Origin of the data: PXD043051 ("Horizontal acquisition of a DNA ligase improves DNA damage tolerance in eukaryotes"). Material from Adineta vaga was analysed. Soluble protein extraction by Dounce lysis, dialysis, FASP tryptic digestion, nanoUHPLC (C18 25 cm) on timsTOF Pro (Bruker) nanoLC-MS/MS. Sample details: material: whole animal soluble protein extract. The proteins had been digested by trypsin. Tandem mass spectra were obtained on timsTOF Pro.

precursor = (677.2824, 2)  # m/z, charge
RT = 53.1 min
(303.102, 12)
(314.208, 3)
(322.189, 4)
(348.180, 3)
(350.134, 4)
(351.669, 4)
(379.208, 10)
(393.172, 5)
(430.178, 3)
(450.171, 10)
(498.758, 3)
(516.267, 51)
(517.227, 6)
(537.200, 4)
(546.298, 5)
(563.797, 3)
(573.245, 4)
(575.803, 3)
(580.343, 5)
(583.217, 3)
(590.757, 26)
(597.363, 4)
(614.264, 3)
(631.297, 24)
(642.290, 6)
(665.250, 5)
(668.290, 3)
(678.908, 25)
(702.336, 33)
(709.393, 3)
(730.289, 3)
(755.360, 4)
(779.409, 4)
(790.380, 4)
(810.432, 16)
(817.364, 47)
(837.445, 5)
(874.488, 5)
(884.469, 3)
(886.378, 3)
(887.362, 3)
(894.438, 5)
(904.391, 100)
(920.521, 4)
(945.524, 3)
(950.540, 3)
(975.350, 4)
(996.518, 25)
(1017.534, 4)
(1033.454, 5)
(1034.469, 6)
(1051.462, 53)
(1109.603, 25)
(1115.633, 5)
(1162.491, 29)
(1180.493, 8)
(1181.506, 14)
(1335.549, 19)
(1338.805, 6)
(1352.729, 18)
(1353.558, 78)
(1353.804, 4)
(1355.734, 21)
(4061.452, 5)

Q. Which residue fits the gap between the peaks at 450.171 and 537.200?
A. A residue mass of 87.032, that of serine (S), matches the observed gap of 87.029.

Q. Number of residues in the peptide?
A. The peptide is 11 residues long.

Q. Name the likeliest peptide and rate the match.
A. [Acetyl]-MEFSDADHGFR
ID confidence: high, 99%

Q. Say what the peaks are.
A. 322.19: y2, 379.21: y3, 516.27: y4, 631.30: y5, 702.34: y6, 351.67: y6 2+, 817.36: y7, 904.39: y8, 1051.46: y9, 1180.49: y10, 590.76: y10 2+, 303.10: b2, 450.17: b3, 537.20: b4, 975.35: b8, 614.26: y5-NH3, 886.38: y8-H2O, 887.36: y8-NH3, 1033.45: y9-H2O, 517.23: y9-H2O 2+, 1162.49: y10-H2O, 1353.56: parent, 350.13: internal FSD

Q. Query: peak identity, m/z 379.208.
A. The peak at m/z 379.208 is the ion y3, which here means the last 3 residues (GFR), charge 1+.

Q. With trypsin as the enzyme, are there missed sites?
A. Missed cleavages: none.

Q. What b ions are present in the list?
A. b2, b3, b4 and b8.